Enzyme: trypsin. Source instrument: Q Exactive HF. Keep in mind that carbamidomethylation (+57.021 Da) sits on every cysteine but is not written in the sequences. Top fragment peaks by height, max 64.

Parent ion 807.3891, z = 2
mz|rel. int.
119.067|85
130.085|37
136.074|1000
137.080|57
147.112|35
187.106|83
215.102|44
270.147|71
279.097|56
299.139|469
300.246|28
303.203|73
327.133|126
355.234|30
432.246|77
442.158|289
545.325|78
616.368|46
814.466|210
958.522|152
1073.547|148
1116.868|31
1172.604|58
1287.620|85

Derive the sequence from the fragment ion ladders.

For precursor m/z 807.3891 and charge 2+: neutral mass 1612.764 Da.

y ladder as read from the C-terminus, with water plus a proton (19.018) as the base:
y1 147.112: +128.094 = K
y? 303.203: +156.091 = a mass that would fit R, or G + V
y? 432.246: +129.043 = E
y? 545.325: +113.079 = L/I
y? 616.368: +71.043 = A
y? 814.466: +198.098 = a mass that would fit P + T
y? 958.522: +144.056 = a mass that would fit G + S
y? 1073.547: +115.025 = D
y? 1172.604: +99.057 = V
y? 1287.620: +115.016 = D
From the last y ion to the intact peptide (MH+): 326.15 = a gap, left open

b-ion series, N-terminus onward, starting at 1.007 (a proton):
b2 327.133: +326.126 = maybe Y + Y
b3 442.158: +115.025 = D

Sequence with mass gaps: [gap 326.126]DVD[gap 144.056][gap 198.098]ALE[gap 156.091]K. Read L as L or I.

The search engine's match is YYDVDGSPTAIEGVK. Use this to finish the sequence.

YY accounts for the 326.126 gap (calc. 326.127).
GS accounts for the 144.056 gap (calc. 144.053).
PT accounts for the 198.098 gap (calc. 198.100).
GV accounts for the 156.091 gap (calc. 156.090).
Whole peptide: calculated 1612.762 Da, measured 1612.764.

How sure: almost certain
Interpreted peaks: immonium Y at 136.074; a2 at 299.139; b3 at 442.158; y8 at 814.466; y10 at 958.522; y11 at 1073.547; b2 at 327.133; y13 at 1287.620; DV-CO internal at 187.106; y5 at 545.325; y4 at 432.246; y3 at 303.203; y12 at 1172.604; immonium Y isotope at 137.080; YD internal at 279.097; y6 at 616.368; DV internal at 215.102; y1-NH3 at 130.085; y1 at 147.112